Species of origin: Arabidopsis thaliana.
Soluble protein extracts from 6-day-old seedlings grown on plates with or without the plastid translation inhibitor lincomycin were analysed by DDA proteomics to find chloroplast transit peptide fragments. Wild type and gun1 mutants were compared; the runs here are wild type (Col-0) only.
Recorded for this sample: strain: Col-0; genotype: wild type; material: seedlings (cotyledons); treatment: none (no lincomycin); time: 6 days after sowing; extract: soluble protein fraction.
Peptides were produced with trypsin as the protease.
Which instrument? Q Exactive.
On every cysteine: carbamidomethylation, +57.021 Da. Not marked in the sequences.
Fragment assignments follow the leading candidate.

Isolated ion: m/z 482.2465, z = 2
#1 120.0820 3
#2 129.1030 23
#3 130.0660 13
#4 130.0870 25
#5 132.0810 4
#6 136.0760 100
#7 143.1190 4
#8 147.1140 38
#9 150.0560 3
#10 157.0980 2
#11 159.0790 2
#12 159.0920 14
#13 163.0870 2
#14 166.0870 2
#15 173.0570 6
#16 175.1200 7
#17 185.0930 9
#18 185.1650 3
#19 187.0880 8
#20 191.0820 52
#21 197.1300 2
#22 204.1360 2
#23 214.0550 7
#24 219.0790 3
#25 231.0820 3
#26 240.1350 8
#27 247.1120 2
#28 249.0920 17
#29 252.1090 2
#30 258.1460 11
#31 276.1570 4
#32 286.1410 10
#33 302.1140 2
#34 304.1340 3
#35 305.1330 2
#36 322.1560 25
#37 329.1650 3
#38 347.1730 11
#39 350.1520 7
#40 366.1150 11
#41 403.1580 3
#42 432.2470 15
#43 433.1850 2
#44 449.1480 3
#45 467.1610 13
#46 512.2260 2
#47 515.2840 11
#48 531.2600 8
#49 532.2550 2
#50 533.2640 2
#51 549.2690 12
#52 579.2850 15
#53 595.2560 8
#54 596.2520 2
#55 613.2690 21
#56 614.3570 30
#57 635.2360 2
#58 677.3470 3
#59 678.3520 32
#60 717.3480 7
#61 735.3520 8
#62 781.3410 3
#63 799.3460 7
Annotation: y1 +K = 147.1140 | y2 +E = 276.1570 | y4 +GV = 432.2470 | y5 +M[Oxidation] = 579.2850 | y6 +V = 678.3520 | b2 +DG = 173.0570 | b3 +I = 286.1410 | y1-H2O = 129.1030 | y1-NH3 = 130.0870 | y5-CH4SO = 515.2840 | y6-CH4SO = 614.3570 | a3 = 258.1460 | int VM[Oxidation]G = 304.1340
Hits:
1) DGIVM[Oxidation]GVEK (almost certain, 99%)
Mods: oxidation on M5
Bonds covered: 6 of 8
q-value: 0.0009
Protein's organism: Arabidopsis thaliana
Observed mass: 962.478 Da